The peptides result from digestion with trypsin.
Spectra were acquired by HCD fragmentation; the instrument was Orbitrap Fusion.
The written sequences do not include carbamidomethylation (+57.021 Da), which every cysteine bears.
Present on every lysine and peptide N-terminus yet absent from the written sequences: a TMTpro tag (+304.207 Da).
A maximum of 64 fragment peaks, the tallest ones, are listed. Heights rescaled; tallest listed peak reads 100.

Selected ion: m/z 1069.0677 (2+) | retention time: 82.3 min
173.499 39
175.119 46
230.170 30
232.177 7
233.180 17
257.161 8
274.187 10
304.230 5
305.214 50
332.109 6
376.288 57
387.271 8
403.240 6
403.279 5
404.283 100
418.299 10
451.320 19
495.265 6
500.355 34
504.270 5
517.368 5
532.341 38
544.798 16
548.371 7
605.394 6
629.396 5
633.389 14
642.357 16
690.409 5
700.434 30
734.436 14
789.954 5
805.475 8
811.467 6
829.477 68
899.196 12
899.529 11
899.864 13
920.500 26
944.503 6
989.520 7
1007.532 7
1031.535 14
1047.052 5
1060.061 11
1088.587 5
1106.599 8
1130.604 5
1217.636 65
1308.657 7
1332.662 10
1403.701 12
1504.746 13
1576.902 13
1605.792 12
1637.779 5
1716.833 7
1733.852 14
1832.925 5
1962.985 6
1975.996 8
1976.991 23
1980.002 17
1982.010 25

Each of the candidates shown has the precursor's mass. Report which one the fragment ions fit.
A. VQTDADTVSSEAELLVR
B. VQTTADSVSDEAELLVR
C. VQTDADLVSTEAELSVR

The answer is B. Count the b and y ions that match: 16 for A, 26 for B and 9 for C.

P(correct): 99%
What each peak is:
175.119: y1
274.187: y2
387.271: y3
500.355: y4
629.396: y5
700.434: y6
829.477: y7
944.503: y8
1031.535: y9
1130.604: y10
1217.636: y11
1332.662: y12
1403.701: y13
1504.746: y14
1605.792: y15
1733.852: y16
404.283: b1
532.341: b2
633.389: b3
734.436: b4
805.475: b5
920.500: b6
1007.532: b7
1106.599: b8
1308.657: b10
1637.779: b13
257.161: y2-NH3
811.467: y7-H2O
1716.833: y16-NH3
989.520: b7-H2O
1088.587: b8-H2O
376.288: a1
605.394: a3
1060.061: p-H2O++
332.109: SDE internal
305.214: cleaved tag